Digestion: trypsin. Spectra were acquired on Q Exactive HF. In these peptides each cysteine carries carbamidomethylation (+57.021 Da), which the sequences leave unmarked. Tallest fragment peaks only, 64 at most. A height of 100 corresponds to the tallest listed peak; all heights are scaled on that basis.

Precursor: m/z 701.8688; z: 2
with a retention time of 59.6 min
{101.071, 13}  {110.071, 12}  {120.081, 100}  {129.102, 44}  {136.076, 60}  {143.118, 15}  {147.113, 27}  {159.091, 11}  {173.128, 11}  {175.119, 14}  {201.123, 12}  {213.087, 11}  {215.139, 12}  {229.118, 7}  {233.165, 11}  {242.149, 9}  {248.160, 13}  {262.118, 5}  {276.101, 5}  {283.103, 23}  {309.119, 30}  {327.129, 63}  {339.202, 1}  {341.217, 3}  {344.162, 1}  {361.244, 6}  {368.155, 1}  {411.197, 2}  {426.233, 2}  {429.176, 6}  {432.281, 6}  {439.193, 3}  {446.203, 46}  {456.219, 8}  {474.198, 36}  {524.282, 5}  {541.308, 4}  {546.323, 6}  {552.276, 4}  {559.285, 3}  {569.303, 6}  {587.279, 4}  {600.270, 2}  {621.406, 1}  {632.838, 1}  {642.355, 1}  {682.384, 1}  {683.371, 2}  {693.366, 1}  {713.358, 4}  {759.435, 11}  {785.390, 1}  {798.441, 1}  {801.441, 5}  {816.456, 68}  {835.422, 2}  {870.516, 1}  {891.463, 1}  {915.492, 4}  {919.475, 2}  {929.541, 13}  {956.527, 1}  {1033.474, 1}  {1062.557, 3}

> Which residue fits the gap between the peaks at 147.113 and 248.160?
The residue mass of threonine (T) is 101.048, which matches the gap of 101.047.

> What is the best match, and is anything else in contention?
* [Gln->pyro-Glu]-QTNFIGGGVNAITK: almost certain, 99%

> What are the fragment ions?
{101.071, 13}[immonium Q]  {110.071, 12}[?]  {120.081, 100}[immonium F]  {129.102, 44}[y1-H2O+]  {136.076, 60}[?]  {143.118, 15}[?]  {147.113, 27}[y1+]  {159.091, 11}[?]  {173.128, 11}[?]  {175.119, 14}[?]  {201.123, 12}[?]  {213.087, 11}[b2+]  {215.139, 12}[int IT]  {229.118, 7}[?]  {233.165, 11}[?]  {242.149, 9}[?]  {248.160, 13}[y2+]  {262.118, 5}[int NF]  {276.101, 5}[?]  {283.103, 23}[?]  {309.119, 30}[b3-H2O+]  {327.129, 63}[b3+]  {339.202, 1}[?]  {341.217, 3}[?]  {344.162, 1}[?]  {361.244, 6}[y3+]  {368.155, 1}[?]  {411.197, 2}[?]  {426.233, 2}[?]  {429.176, 6}[?]  {432.281, 6}[y4+]  {439.193, 3}[?]  {446.203, 46}[a4+]  {456.219, 8}[?]  {474.198, 36}[b4+]  {524.282, 5}[?]  {541.308, 4}[?]  {546.323, 6}[y5+]  {552.276, 4}[?]  {559.285, 3}[a5+]  {569.303, 6}[?]  {587.279, 4}[b5+]  {600.270, 2}[?]  {621.406, 1}[?]  {632.838, 1}[?]  {642.355, 1}[?]  {682.384, 1}[?]  {683.371, 2}[?]  {693.366, 1}[?]  {713.358, 4}[?]  {759.435, 11}[y8+]  {785.390, 1}[?]  {798.441, 1}[y9-H2O+]  {801.441, 5}[?]  {816.456, 68}[y9+]  {835.422, 2}[?]  {870.516, 1}[?]  {891.463, 1}[?]  {915.492, 4}[?]  {919.475, 2}[?]  {929.541, 13}[y10+]  {956.527, 1}[?]  {1033.474, 1}[?]  {1062.557, 3}[?]